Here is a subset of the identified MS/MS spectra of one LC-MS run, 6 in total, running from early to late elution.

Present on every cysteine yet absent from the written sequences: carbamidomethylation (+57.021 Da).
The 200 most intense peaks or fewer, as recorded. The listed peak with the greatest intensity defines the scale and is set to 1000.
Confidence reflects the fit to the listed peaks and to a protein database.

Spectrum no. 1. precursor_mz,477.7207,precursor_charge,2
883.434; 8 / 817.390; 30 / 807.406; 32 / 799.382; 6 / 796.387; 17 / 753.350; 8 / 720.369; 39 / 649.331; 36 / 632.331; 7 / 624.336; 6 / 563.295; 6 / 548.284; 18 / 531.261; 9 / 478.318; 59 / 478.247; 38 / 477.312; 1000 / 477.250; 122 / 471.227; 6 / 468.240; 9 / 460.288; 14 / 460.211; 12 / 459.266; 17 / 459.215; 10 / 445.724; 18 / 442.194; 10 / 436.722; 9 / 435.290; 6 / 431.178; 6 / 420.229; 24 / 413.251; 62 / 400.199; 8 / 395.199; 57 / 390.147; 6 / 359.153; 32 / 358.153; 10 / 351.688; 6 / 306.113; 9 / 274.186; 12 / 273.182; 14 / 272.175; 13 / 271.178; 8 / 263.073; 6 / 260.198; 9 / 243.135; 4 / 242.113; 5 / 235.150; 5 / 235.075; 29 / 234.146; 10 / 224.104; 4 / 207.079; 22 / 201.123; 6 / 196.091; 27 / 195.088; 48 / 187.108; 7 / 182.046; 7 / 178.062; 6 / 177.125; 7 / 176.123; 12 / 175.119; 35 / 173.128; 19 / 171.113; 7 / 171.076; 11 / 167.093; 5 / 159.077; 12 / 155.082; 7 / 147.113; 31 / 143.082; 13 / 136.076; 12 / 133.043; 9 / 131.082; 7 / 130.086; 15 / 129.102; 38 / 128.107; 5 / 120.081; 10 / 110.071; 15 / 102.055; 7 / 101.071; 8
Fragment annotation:
- y1 +K, 147.113
- y2 +L, 260.198
- y3 +C, 420.229
- y4 +Q, 548.284
- y5 +T, 649.331
- y6 +A, 720.369
- y7 +S, 807.406
- b2 +M(ox)S, 235.075
- b3 +A, 306.113
- y1-H2O, 129.102
- y1-NH3, 130.086
- y4-NH3, 531.261
- y6-H2O++, 351.688
- y7-H2O++, 395.199
- b2-CH4SO, 171.076
- b3-CH4SO, 242.113
- a2, 207.079
- prec-CH4SO++, 445.724
- internal-TQC, 390.147
- immonium Q, 101.071
- immonium C(cam), 133.043
Candidates, best first:
- M(ox)SATQCLK (prob. 99%)
Formula: C37H67N11O14S2 | Explained intensity: 19% | Protein: Myosin light chain kinase 3 (MYLK3, Q32MK0) | Precursor neutral mass: 953.427 Da

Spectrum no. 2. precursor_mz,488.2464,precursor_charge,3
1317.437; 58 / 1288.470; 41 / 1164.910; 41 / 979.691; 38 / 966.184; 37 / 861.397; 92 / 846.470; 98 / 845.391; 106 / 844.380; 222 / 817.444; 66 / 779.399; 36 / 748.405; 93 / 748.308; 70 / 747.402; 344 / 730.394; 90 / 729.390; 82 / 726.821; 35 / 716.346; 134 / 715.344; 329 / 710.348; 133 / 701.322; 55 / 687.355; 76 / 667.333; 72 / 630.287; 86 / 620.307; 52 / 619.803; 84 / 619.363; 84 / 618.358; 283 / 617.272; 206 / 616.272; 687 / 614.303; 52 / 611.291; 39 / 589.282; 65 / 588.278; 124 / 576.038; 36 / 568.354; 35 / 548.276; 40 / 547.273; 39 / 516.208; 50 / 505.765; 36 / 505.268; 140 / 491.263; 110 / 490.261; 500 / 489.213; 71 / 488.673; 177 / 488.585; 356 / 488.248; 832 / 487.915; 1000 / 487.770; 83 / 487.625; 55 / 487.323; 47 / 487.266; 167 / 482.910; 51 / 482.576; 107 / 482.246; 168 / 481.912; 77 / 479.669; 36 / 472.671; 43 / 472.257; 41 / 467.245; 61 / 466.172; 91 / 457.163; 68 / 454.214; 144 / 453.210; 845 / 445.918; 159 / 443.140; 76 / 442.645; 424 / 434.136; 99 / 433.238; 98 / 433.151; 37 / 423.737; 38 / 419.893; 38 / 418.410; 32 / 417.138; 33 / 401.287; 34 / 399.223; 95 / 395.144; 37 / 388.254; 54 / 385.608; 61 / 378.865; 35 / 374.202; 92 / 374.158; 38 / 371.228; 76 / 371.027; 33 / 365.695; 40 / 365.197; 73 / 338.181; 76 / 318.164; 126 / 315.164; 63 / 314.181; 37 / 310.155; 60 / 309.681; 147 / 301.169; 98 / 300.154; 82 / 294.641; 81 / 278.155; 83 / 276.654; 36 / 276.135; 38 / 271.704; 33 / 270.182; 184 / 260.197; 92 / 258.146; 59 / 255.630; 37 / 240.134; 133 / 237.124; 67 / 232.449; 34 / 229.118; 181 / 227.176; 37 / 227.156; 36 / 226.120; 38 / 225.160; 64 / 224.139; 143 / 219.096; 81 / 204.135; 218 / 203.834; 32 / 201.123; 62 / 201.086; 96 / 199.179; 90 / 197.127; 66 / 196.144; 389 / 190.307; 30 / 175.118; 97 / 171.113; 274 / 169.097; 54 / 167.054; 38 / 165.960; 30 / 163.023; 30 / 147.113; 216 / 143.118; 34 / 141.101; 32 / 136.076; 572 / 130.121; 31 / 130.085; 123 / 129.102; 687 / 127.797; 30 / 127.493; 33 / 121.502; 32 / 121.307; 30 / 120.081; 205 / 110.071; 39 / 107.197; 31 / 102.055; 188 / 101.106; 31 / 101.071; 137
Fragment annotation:
- y1 +K, 147.113
- y2 +G, 204.135
- y4 +TQ, 433.238
- y5 +G, 490.261
- y6 +K, 618.358
- y6++, 309.681
- y7 +E, 747.402
- y7++, 374.202
- y8 +V, 846.470
- y8++, 423.737
- y9++ +Y, 505.268
- y11++ +ND, 619.803
- b11++, 630.287
- y1-H2O, 129.102
- y1-NH3, 130.085
- y3-H2O, 314.181
- y3-NH3, 315.164
- y5-H2O, 472.257
- y5-NH3++, 237.124
- y6-NH3++, 301.169
- y7-H2O, 729.390
- y7-H2O++, 365.197
- y11-NH3++, 611.291
- y12-H2O++, 667.333
- a2, 197.127
- prec-H2O+++, 482.246
- immonium Q, 101.071
- immonium K, 101.106
- immonium E, 102.055
- immonium Y, 136.076
- y7-H2O++ iso1, 365.695
- prec-H2O+++ iso1, 482.576
- prec-H2O+++ iso2, 482.910
- y5 iso1, 491.263
- y9++ iso1, 505.765
- y6 iso1, 619.363
- y11++ iso1, 620.307
- y7 iso1, 748.405
Candidates, best first:
- (pyro)-QINDYVEKGTQGK (prob. 99%)
Formula: C63H99N17O23 | Explained intensity: 31% | Protein: Alpha-1-antitrypsin (SERPINA1, P01009) | Precursor neutral mass: 1461.717 Da

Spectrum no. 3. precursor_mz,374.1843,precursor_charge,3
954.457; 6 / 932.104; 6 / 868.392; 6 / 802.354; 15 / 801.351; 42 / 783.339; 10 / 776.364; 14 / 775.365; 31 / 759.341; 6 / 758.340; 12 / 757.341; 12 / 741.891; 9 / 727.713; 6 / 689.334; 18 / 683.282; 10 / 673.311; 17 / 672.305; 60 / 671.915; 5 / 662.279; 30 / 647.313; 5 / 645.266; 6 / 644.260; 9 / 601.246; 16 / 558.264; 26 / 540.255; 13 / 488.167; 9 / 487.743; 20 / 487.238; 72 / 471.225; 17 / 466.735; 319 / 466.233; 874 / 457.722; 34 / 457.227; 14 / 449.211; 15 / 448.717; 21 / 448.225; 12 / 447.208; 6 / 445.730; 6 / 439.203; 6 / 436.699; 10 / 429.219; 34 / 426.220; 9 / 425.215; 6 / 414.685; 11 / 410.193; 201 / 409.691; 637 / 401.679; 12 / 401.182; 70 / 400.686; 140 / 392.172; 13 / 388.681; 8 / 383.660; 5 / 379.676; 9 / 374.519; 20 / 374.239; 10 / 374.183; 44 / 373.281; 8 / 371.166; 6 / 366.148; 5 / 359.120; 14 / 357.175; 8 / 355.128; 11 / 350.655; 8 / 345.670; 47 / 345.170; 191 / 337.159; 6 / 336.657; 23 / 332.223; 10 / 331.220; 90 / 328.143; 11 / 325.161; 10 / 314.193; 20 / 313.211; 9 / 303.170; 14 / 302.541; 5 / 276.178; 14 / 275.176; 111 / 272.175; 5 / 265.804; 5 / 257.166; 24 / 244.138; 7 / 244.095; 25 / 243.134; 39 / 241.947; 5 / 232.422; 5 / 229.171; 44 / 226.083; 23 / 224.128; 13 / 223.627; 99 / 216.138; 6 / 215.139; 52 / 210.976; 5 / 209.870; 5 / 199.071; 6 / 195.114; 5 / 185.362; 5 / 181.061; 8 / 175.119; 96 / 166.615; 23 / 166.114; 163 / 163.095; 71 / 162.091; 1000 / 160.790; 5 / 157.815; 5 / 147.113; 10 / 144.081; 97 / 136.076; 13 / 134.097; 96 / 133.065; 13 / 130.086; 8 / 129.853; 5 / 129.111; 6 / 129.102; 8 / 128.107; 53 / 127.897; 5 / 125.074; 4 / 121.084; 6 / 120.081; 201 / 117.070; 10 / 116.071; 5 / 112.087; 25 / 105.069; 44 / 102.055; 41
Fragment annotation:
- y1 +R, 175.119
- y2 +R, 331.220
- y2++, 166.114
- y3++ +D, 223.627
- y5 +NE, 689.334
- y5++, 345.170
- y6++ +E, 409.691
- y7++ +L, 466.233
- b2 +(ac)-FL, 303.170
- y2-H2O, 313.211
- y2-NH3, 314.193
- y3-NH3, 429.219
- y4-NH3, 558.264
- y5-NH3, 672.305
- y5-NH3++, 336.657
- y6-NH3, 801.351
- y6-H2O++, 400.686
- y6-NH3++, 401.182
- y7-H2O++, 457.227
- y7-NH3++, 457.722
- a1, 162.091
- a2, 275.176
- prec+++, 374.183
- internal-LE-CO, 215.139
- internal-EN-H2O, 226.083
- internal-LE, 243.134
- internal-EN, 244.095
- internal-LEN, 357.175
- internal-NED, 359.120
- immonium E, 102.055
- immonium R-NH3, 112.087
- immonium F, 120.081
- immonium F iso1, 121.084
- a1 iso1, 163.095
- y2++ iso1, 166.615
- y3++ iso1, 224.128
- internal-LE iso1, 244.138
- a2 iso1, 276.178
- y2 iso1, 332.223
- y5-NH3++ iso1, 337.159
- y5++ iso1, 345.670
- prec+++ iso1, 374.519
- y6++ iso1, 410.193
- y7++ iso1, 466.735
- y5-NH3 iso1, 673.311
- y6-NH3 iso1, 802.354
Candidates, best first:
- (ac)-FLENEDRR (prob. 99%)
Formula: C47H73N15O17 | Explained intensity: 82% | Protein: Alpha-1-antitrypsin (SERPINA1, P01009) | Precursor neutral mass: 1119.531 Da

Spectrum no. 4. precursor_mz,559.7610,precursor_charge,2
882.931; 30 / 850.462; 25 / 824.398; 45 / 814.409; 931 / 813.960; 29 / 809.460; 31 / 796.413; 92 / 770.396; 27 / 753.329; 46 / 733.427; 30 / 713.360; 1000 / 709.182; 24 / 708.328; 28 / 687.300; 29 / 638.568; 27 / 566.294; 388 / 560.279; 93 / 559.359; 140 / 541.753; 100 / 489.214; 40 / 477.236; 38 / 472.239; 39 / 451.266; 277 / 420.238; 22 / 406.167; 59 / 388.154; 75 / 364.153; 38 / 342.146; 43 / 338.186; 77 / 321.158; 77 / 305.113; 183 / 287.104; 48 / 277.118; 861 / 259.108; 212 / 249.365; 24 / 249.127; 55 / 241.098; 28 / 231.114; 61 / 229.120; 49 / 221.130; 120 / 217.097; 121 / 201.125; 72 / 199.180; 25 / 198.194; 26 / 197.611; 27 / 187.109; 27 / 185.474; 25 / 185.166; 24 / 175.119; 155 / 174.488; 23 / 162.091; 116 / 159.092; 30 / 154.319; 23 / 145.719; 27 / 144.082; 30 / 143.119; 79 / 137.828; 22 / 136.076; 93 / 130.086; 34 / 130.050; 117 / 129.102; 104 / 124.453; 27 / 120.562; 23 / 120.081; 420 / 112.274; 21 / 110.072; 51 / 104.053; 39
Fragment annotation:
- y1 +R, 175.119
- y2 +Y, 338.186
- y3 +L, 451.266
- y4 +D, 566.294
- y5 +F, 713.360
- y6 +T, 814.409
- b2 +(ac)-DF, 305.113
- y2-NH3, 321.158
- y7-H2O++, 472.239
- b2-H2O, 287.104
- b3-H2O, 388.154
- a1, 130.050
- a2, 277.118
- internal-DL-CO, 201.125
- internal-DL, 229.120
- internal-TFD, 364.153
- internal-TFDL, 477.236
- immonium F, 120.081
- immonium Y, 136.076
Candidates, best first:
- (ac)-DFTFDLYR (prob. 99%)
Formula: C53H71N11O16 | Explained intensity: 67% | Protein: Plasma serine protease inhibitor (SERPINA5, P05154) | Precursor neutral mass: 1117.507 Da

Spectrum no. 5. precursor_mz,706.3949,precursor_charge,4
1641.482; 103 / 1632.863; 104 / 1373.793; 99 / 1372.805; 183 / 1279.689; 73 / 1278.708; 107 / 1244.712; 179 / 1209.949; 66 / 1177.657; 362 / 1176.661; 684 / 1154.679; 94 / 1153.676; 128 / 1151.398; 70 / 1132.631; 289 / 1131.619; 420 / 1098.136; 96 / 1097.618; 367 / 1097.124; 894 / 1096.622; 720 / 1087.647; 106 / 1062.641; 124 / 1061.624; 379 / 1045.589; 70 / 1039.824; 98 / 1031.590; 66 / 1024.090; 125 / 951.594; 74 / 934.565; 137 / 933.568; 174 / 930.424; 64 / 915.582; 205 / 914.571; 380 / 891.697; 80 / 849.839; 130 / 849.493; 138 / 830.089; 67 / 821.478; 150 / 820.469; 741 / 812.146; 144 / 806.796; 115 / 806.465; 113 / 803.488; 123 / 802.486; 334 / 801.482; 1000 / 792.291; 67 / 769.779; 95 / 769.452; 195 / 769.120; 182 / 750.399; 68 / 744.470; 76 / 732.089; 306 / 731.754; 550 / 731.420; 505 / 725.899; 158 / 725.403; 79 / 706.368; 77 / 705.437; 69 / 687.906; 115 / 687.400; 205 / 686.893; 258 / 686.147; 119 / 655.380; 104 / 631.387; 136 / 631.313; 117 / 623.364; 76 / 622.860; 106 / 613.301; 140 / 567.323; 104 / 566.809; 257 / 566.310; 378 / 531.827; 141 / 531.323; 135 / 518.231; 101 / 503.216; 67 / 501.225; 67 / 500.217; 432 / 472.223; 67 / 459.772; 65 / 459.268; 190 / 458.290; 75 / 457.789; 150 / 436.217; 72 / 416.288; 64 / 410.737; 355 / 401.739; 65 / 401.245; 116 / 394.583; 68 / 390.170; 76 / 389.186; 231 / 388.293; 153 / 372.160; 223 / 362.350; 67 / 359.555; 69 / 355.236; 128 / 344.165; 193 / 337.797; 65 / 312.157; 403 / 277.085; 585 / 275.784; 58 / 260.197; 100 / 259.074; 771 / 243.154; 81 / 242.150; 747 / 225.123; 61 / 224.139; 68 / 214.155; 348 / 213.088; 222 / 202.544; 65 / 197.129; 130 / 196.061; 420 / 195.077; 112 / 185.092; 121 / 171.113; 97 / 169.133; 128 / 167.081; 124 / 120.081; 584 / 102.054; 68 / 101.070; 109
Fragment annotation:
- y2 +IK, 260.197
- y3 +K, 388.293
- y5 +QD, 631.387
- y6 +L, 744.470
- y7 +G, 801.482
- y7++, 401.245
- y8 +L, 914.571
- y8++, 457.789
- y9 +F, 1061.624
- y9++, 531.323
- y10 +D, 1176.661
- y12 +PV, 1372.805
- y12++, 686.893
- y20++, 1096.622
- y20+++, 731.420
- y21+++ +L, 769.120
- y23+++ +IQ, 849.493
- b2 +EM(ox), 277.085
- b3 +I, 390.170
- b4 +Q, 518.231
- b5 +L, 631.313
- b13++, 725.899
- b2-CH4SO, 213.088
- b2-H2O, 259.074
- b3-H2O, 372.160
- b4-H2O, 500.217
- b5-H2O, 613.301
- a1, 102.054
- internal-PV-CO, 169.133
- internal-LG, 171.113
- internal-PV, 197.129
- internal-IQ-CO, 214.155
- internal-IQ, 242.150
- internal-DPV, 312.157
- internal-IQL, 355.236
- internal-M(ox)IQ, 389.186
- immonium Q, 101.070
- immonium F, 120.081
- internal-IQ iso1, 243.154
- y8++ iso1, 458.290
- b4-H2O iso1, 501.225
- y9++ iso1, 531.827
- y12++ iso1, 687.400
- y12++ iso2, 687.906
- y20+++ iso1, 731.754
- y20+++ iso2, 732.089
- y21+++ iso1, 769.452
- y7 iso1, 802.486
- y7 iso2, 803.488
- y8 iso1, 915.582
- y20++ iso1, 1097.124
- y20++ iso2, 1097.618
- y10 iso1, 1177.657
Candidates, best first:
- EM(ox)IQLPGARPILDPVDFLGLQDKIK (prob. 99%)
Formula: C128H212N32O37S | Explained intensity: 64% | Protein: NADPH:adrenodoxin oxidoreductase, mitochondrial (FDXR, P22570) | Precursor neutral mass: 2821.550 Da

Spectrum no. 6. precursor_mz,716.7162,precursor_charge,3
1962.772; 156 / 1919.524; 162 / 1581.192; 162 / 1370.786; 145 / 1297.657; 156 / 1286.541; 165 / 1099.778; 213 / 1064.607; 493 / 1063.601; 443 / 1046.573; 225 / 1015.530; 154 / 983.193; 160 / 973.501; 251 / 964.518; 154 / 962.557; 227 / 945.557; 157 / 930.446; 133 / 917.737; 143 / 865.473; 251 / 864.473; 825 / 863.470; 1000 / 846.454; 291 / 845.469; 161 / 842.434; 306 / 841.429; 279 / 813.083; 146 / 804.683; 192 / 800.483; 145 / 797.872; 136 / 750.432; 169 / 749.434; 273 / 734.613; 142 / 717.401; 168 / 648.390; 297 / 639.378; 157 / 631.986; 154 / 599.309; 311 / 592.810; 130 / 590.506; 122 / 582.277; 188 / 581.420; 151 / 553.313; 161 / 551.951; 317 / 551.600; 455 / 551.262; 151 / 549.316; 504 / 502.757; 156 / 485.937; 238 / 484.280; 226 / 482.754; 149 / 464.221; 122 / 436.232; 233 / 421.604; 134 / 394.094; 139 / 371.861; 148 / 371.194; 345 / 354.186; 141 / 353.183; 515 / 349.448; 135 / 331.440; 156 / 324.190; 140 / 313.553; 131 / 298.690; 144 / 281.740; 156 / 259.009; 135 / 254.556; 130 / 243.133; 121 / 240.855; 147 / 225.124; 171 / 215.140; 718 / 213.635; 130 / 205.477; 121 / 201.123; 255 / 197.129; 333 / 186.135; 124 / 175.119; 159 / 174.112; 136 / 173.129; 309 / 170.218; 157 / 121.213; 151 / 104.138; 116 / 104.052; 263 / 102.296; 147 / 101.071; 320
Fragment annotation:
- y1 +R, 175.119
- y3 +NF, 436.232
- y4 +I, 549.316
- y5 +V, 648.390
- y6 +T, 749.434
- y7 +N, 863.470
- y8 +V, 962.557
- y9 +T, 1063.601
- b2 +EI, 243.133
- b3 +Q, 371.194
- b4 +L, 484.280
- b5 +D, 599.309
- b7 +LE, 841.429
- y7-H2O, 845.469
- y7-NH3, 846.454
- y9-NH3, 1046.573
- b2-H2O, 225.124
- b3-H2O, 353.183
- b5-NH3, 582.277
- a2, 215.140
- internal-TV-CO, 173.129
- internal-TV, 201.123
- immonium Q, 101.071
- immonium M, 104.052
- b3-H2O iso1, 354.186
- y6 iso1, 750.432
- y7 iso1, 864.473
- y7 iso2, 865.473
- y9 iso1, 1064.607
Candidates, best first:
- EIQLDLEMITVNTVINFR (prob. 99%)
Formula: C95H158N24O30S | Explained intensity: 52% | Protein: Fibulin-5 (FBLN5, Q9UBX5) | Precursor neutral mass: 2147.127 Da

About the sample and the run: Taxon: Homo sapiens. Protease for the digest: trypsin. Ion dissociation was performed by HCD.